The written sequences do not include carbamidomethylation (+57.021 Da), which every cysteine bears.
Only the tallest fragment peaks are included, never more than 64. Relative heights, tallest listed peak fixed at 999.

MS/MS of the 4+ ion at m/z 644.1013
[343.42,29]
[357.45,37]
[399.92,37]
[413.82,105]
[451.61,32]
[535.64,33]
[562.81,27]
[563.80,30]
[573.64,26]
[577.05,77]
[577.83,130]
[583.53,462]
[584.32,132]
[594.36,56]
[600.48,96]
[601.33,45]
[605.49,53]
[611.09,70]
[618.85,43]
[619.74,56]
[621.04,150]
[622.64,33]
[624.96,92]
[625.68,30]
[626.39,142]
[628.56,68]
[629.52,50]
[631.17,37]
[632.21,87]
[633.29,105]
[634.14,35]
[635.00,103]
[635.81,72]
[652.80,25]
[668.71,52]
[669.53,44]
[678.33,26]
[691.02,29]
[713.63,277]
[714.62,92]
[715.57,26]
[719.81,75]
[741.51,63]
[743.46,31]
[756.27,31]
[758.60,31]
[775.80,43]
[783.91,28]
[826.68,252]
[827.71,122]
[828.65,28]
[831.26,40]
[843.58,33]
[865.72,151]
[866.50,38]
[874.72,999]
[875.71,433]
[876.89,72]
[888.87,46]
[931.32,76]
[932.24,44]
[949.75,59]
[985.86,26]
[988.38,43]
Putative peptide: DKGVSLLLPTDVVVADKFAADANSK (0.90)
Precursor error: +0.5 ppm
Backbone bonds with an ion: 4 of 24
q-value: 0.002
Residues whose order the peaks leave open: D1-L6, P9-A19, A20-K25
Interpreted peaks:
413.82	b8²⁺
583.53	y17³⁺ or b6-NH3
600.48	b6
601.33	b6 13C
605.49	y6
713.63	b7
714.62	b7 13C
826.68	b8
827.71	b8 13C
865.72	y17-H2O²⁺
874.72	y17²⁺

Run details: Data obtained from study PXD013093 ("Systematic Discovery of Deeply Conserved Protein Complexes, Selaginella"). Species: Selaginella moellendorffii. The sample: run type: fraction series; material: green tissue; extract: native protein extract, size exclusion chromatography; fraction: SEC fraction 33. For digestion, trypsin was used. MS/MS acquired on Orbitrap Fusion Lumos. Fragment tolerance: 0.5 m/z.